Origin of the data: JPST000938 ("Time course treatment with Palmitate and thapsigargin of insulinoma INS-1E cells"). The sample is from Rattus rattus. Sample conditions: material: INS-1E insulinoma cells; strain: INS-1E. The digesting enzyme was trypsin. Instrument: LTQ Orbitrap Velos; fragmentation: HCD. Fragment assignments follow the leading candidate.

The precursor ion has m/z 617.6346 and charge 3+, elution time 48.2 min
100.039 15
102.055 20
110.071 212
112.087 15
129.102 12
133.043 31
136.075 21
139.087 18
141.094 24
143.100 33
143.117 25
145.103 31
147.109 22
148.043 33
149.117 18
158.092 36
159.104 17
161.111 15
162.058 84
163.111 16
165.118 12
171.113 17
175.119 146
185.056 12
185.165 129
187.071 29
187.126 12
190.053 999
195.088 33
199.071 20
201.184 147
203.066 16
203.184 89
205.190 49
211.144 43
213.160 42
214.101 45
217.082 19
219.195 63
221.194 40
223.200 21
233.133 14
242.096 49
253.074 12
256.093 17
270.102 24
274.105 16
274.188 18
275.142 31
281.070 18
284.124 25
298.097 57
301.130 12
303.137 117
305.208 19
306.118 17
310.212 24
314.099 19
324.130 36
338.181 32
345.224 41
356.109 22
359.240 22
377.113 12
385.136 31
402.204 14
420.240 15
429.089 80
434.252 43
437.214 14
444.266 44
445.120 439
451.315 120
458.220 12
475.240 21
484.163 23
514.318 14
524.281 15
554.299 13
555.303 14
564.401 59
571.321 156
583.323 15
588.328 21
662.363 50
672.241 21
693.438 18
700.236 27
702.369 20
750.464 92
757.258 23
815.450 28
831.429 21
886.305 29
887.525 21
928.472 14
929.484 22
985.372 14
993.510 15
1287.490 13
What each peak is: {"y1": 451.315, "y2": 564.401, "y3": 693.438, "y4": 750.464, "y5": 887.525, "y5 2+": 444.266, "y6 2+": 524.281, "y12 2+": 831.429, "b1": 190.053, "b2": 303.137, "b3": 402.204, "b11": 1287.490, "y2-NH3 2+": 274.188, "a1": 162.058, "a2": 275.142, "ADS-H2O internal": 256.093, "ADS internal": 274.105, "HGE-H2O internal": 306.118, "HGE internal": 324.130, "SEC(cam) internal": 377.113, "HGEI internal": 437.214, "EC(cam)HG internal": 484.163, "imm E": 102.055, "imm H": 110.071, "imm C(cam)": 133.043, "tag ion": 305.208}
Interpretation: (ac)-M(ox)IVADSEC(cam)HGEIK(itraq8) (confident, 99%)
Chemical formula: C70[13C]7H127N20[15N]O27S2; Theoretical neutral mass: 1849.8857 Da; Precursor error: -2.0 ppm; Share of listed intensity explained: 42%; Cleavages seen: 9 of 12; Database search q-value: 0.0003; Order not fixed by the main ion series: A4-E7